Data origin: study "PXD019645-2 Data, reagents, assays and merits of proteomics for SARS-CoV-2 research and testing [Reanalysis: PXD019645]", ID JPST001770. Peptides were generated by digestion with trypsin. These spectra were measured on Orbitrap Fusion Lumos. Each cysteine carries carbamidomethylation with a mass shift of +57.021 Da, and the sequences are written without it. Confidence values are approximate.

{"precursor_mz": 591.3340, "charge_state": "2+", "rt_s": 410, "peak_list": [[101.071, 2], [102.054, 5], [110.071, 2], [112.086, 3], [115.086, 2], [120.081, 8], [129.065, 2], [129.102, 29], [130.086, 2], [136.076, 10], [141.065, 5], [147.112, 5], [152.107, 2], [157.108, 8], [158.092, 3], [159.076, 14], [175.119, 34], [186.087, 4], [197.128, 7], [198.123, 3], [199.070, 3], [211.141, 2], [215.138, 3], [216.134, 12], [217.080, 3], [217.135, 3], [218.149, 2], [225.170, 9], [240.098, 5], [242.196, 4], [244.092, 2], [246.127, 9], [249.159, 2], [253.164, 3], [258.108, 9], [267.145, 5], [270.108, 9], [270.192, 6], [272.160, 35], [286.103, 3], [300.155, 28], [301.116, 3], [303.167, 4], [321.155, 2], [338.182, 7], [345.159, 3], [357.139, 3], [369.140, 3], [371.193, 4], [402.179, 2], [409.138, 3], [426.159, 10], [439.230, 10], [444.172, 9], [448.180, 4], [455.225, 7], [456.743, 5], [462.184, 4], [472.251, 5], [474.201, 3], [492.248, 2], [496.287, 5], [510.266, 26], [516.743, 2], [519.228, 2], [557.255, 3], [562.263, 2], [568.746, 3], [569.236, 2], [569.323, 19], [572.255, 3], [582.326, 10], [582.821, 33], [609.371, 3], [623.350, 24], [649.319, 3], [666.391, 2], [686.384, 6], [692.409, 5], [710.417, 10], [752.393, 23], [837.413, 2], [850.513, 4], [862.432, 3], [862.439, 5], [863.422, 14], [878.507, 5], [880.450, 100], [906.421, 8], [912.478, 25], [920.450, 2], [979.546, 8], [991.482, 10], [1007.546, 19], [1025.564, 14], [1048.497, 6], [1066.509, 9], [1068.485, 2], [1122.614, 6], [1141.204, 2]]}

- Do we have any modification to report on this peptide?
  No modifications to list.

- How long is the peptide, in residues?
  10 amino acid residues.

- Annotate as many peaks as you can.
  m/z 175.119: y1 +R
m/z 472.251: y4 +PAE
m/z 686.384: y6 +LT
m/z 912.478: y8 +PE
m/z 456.743: y8++
m/z 1025.564: y9 +L
m/z 270.192: b2 +RL
m/z 496.287: b4 +PE
m/z 609.371: b5 +L
m/z 710.417: b6 +T
m/z 878.507: b8 +PA
m/z 1007.546: b9 +E
m/z 157.108: y1-H2O
m/z 158.092: y1-NH3
m/z 455.225: y4-NH3
m/z 253.164: b2-NH3
m/z 692.409: b6-H2O
m/z 242.196: a2
m/z 850.513: a8
m/z 582.326: p-H2O++
m/z 582.821: p-NH3++
m/z 102.054: imm. E
m/z 112.086: imm. R-NH3

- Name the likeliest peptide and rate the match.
  RLPELTPAER
Confidence in the match: 99%